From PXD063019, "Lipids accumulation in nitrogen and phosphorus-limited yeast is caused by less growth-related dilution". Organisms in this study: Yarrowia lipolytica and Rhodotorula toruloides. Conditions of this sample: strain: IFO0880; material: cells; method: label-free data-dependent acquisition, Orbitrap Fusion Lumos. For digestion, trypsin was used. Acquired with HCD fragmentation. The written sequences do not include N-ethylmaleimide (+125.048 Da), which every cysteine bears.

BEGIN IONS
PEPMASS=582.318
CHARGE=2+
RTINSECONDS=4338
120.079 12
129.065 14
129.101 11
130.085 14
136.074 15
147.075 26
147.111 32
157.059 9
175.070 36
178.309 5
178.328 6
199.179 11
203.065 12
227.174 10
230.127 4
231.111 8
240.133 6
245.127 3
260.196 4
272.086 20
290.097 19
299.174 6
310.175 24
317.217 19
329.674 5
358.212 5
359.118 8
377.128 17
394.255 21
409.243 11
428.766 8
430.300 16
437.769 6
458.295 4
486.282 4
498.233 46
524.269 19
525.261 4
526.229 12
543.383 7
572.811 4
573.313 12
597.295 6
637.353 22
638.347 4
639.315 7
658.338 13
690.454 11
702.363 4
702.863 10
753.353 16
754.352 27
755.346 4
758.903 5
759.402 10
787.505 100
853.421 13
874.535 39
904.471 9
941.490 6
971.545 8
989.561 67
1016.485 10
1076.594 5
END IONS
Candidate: SSDSPFLLGLK
Posterior probability: 99%
Calculated mass: 1162.6234 Da
Share of listed intensity explained: 61%
Order not shown by the fragments: none
Interpreted peaks: y1 = 147.111 | y2 = 260.196 | y3 = 317.217 | y4 = 430.300 | y5 = 543.383 | y6 = 690.454 | y7 = 787.505 | y7²⁺ = 394.255 | y8 = 874.535 | y8²⁺ = 437.769 | y9 = 989.561 | y10 = 1076.594 | b2 = 175.070 | b3 = 290.097 | b4 = 377.128 | y1-H2O = 129.101 | y1-NH3 = 130.085 | y8-H2O²⁺ = 428.766 | y9-H2O = 971.545 | y9-H2O²⁺ = 486.282 | b2-H2O = 157.059 | b3-H2O = 272.086 | b4-H2O = 359.118 | a2 = 147.075 | p-H2O²⁺ = 573.313 | int LL-CO = 199.179 | int SD = 203.065 | int LL = 227.174 | int PF = 245.127 | int PFL = 358.212 | immonium F = 120.079